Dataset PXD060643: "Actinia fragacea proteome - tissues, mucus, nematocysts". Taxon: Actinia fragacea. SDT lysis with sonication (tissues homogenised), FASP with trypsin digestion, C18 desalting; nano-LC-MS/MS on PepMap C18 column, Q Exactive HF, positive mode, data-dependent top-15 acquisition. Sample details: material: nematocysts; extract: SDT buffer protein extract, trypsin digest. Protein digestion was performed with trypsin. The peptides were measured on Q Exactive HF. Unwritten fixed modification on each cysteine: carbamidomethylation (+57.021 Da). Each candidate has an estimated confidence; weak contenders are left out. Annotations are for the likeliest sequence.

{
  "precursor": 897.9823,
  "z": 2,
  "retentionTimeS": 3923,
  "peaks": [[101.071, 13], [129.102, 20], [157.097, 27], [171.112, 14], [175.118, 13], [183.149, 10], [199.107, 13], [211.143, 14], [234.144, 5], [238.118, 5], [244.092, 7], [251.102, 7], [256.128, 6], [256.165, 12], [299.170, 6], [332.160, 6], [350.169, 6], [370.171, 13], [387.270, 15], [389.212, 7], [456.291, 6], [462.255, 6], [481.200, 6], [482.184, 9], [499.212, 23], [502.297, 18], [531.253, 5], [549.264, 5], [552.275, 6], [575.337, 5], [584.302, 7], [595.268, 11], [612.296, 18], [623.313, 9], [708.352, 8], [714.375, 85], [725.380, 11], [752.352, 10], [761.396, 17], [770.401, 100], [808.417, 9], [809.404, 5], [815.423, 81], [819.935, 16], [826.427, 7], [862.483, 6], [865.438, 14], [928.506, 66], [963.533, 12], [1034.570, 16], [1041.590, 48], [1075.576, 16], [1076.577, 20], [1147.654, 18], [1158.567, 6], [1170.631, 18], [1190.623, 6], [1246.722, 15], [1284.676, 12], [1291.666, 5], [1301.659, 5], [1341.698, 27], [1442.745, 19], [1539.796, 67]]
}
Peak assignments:
175.118,y1 +R
387.270,y3 +IV
502.297,y4 +D
714.375,y6 +PD
815.423,y7 +T
928.506,y8 +L
1041.590,y9 +L
1170.631,y10 +E
1284.676,y11 +N
1341.698,y12 +G
1442.745,y13 +T
1539.796,y14 +P
770.401,y14(2+)
819.935,y15(2+) +V
157.097,b2 +GV
256.165,b3 +V
761.396,y14-H2O(2+)
129.102,a2
171.112,int. PT-CO
199.107,int. PT
238.118,int. PTG-H2O
244.092,int. NE
256.128,int. PTG
370.171,int. PTGN
499.212,int. PTGNE
612.296,int. PTGNEL
ID: GVVPTGNELLTPDDIVR
Assignment confidence: 99%
PTMs: none; Molecular formula: C78H131N21O27; Mass error: -1.3 ppm; Backbone bonds with an ion: 13 of 16; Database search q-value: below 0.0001; From protein: Glycogen [starch] synthase (LOC116286757, A0A6P8H1C4); Precursor neutral mass: 1793.950 Da
Likely co-fragmented peptide: EKTGGTLEDQVIQTNPILEAYGNAK [z=3] - y4 389.212, y5 552.275, y6 623.313, y7 752.352, y8 865.438, y10 1075.576, b11 1158.567